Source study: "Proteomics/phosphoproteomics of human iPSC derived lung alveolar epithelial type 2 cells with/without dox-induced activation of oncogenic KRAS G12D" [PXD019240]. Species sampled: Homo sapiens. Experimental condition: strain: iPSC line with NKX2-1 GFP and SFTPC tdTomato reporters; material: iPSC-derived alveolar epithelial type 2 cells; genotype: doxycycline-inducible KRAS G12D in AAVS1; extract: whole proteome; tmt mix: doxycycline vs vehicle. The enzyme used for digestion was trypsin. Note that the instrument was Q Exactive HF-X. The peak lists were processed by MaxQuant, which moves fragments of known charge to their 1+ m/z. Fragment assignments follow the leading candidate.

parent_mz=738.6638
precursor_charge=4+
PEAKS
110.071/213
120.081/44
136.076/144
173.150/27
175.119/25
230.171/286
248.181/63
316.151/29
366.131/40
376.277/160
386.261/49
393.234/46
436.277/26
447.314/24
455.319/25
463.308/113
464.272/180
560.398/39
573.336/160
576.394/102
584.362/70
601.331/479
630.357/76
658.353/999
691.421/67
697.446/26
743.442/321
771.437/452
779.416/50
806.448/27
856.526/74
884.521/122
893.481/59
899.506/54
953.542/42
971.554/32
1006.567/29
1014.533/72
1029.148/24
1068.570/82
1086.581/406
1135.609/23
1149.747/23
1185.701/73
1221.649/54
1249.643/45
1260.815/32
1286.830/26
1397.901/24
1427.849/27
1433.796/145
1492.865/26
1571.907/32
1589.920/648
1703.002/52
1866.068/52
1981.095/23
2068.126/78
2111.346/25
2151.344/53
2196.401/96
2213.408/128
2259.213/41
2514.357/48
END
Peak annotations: 376.277 = y1, 463.308 = y2, 576.394 = y3, 691.421 = y4, 806.448 = y5, 893.481 = y6, 1006.567 = y7, 1135.609 = y8, 1492.865 = y9, 1589.920 = y10, 1703.002 = y11, 1866.068 = y12, 1981.095 = y13, 2068.126 = y14, 393.234 = b1, 464.272 = b2, 601.331 = b3, 658.353 = b4, 771.437 = b5, 884.521 = b6, 971.554 = b7, 1086.581 = b8, 1249.643 = b9, 1571.907 = y10-H2O, 953.542 = b7-H2O, 1068.570 = b8-H2O, 436.277 = a2, 573.336 = a3, 630.357 = a4, 743.442 = a5, 856.526 = a6, 1221.649 = a9, 316.151 = internal ISD, 366.131 = internal SDY, 455.319 = internal PK[TMT6plex], 584.362 = internal PK[TMT6plex]E, 697.446 = internal IPK[TMT6plex]E, 899.506 = internal PK[TMT6plex]ELSD, 110.071 = immonium H, 136.076 = immonium Y, 230.171 = intact tag
What it could be:
1. [TMT6plex]-YAHGLISDYIPK[TMT6plex]ELSDDLSK[TMT6plex]	99%
Formula: C126[13C]12H218N27[15N]3O40
Calculated mass: 2950.6260 Da
Error: +0.0 ppm
Explained intensity: 84%
Backbone bonds with an ion: 19 of 19
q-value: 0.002
Residues the ladder does not order: none